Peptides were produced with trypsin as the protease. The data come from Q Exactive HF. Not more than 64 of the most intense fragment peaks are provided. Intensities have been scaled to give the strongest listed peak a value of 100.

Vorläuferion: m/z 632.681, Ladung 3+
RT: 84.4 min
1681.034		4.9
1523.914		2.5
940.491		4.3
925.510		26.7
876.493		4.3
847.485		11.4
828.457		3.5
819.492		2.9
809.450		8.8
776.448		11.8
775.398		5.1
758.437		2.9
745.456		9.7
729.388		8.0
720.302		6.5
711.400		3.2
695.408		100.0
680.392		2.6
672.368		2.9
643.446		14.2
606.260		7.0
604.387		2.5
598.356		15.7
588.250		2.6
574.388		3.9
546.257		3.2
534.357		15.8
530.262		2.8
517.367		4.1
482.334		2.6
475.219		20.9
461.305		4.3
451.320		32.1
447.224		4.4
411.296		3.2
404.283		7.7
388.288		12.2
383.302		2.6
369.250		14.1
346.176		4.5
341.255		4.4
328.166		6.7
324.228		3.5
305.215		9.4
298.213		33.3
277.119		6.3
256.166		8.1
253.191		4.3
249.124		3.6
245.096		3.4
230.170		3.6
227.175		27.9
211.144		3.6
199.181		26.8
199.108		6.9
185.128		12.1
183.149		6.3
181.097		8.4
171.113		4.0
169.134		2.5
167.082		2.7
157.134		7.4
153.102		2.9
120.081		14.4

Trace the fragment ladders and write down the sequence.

A precursor at m/z 632.681 with charge 3+ means a neutral mass of 1895.021 Da.

Beginning at water plus a proton (19.018), read the y ions from the C-terminus:
y1 451.320: +432.302 = K(+304.21)
y2 598.356: +147.036 = M(+15.99)
y3 695.408: +97.052 = P
y4 809.450: +114.042 = N
y5 940.491: +131.041 = M
Last y ion to whole peptide (MH+): 955.54 = an unread stretch

Take a proton (1.007) as the start and read the b series from the N-terminus:
b2 227.175: +226.168 = tentatively L/I + L/I
b3 298.213: +71.038 = A
b4 411.296: +113.083 = L/I
b5 482.334: +71.038 = A

Across the two ladders, b 482.334 to the complement of y 940.491: 474.21 = an unread stretch

What the steps support is [226.168]ALA[474.21]MNPM[Oxidation]K[TMTpro]; they leave the rest open. I and L are not distinguished.

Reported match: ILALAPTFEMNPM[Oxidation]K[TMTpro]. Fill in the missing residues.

IL weighs 226.168, for the gap of 226.168.
PTFE weighs 474.211, for the gap of 474.21.
Peptide mass: 1895.022 Da (calculated).

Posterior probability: 0.98
Annotated peaks: 695.408 = y3; 298.213 = b3; 451.320 = y1; 227.175 = b2; 199.181 = a2; 475.219 = internal PTFE; 534.357 = y2-CH4SO; 598.356 = y2; 120.081 = immonium F; 369.250 = internal LALA; 185.128 = internal LA; 745.456 = y4-CH4SO; 305.215 = tag ion; 809.450 = y4; 181.097 = internal PT-H2O; 256.166 = internal ALA; 157.134 = internal LA-CO; 606.260 = internal PTFEM; 199.108 = internal PT; 328.166 = internal PTF-H2O; 720.302 = internal PTFEMN; 277.119 = internal FE; 346.176 = internal PTF; 876.493 = y5-CH4SO; 940.491 = y5; 171.113 = internal PT-CO; 249.124 = internal TF; 245.096 = internal PM[Oxidation]; 411.296 = b4; 482.334 = b5; 383.302 = a4